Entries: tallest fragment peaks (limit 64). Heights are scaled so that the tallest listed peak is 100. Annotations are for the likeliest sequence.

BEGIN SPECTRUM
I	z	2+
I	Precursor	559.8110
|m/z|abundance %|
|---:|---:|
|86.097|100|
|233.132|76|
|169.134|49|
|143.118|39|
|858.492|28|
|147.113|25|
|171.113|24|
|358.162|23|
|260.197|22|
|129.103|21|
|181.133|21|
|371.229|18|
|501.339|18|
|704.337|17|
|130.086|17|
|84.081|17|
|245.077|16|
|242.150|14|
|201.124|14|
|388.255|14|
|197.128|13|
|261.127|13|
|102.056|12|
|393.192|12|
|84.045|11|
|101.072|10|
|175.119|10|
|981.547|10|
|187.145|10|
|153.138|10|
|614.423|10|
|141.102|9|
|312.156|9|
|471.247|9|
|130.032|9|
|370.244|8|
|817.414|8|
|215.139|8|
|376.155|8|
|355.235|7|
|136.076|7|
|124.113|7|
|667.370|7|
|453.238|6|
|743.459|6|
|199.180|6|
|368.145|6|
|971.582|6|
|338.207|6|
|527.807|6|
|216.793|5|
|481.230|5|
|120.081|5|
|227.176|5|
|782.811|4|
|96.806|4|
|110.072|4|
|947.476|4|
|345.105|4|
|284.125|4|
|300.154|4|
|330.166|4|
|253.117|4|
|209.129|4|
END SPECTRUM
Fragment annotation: y1 +K 147.113 | y2 +L 260.197 | y3 +Q 388.255 | y4 +L 501.339 | y5 +L 614.423 | y6 +E 743.459 | y7 +D 858.492 | y8 +L 971.582 | b2 +M(ox)L 261.127 | b3 +D 376.155 | y1-H2O 129.103 | y1-NH3 130.086 | y3-H2O 370.244 | y3-NH3 371.229 | b2-CH4SO 197.128 | b3-CH4SO 312.156 | b6-CH4SO 667.370 | a2 233.132 | precursor-CH4SO++ 527.807 | int LL-CO 199.180 | int LL 227.176 | int LQ 242.150 | int DE 245.077 | int LLQ 355.235 | int LDE 358.162 | int LDEL 471.247 | imm(E-H2O) 84.045 | imm(K-NH3) 84.081 | imm(L/I) 86.097 | imm(Q) 101.072 | imm(E) 102.056
Top hit: M(ox)LDELLQLK (prob. 99%)
Calculated mass: 1117.6053 Da
Matched intensity: 62%
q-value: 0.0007
From protein: T-complex protein 1 subunit eta (Cct7, P80313)
Organism: Mus musculus
Measured neutral mass: 1117.607 Da
Peptide ends: one end was not made by the enzyme

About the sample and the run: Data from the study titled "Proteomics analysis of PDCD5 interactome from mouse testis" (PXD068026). The material is from Mus musculus. Sample conditions: material: testis; genotype: wild type; extract: PDCD5 immunoprecipitate. Peptides were produced with trypsin as the protease. The instrument used was Q Exactive Plus. Processing: isotope clusters collapsed and converted to charge 1; other peaks left as measured.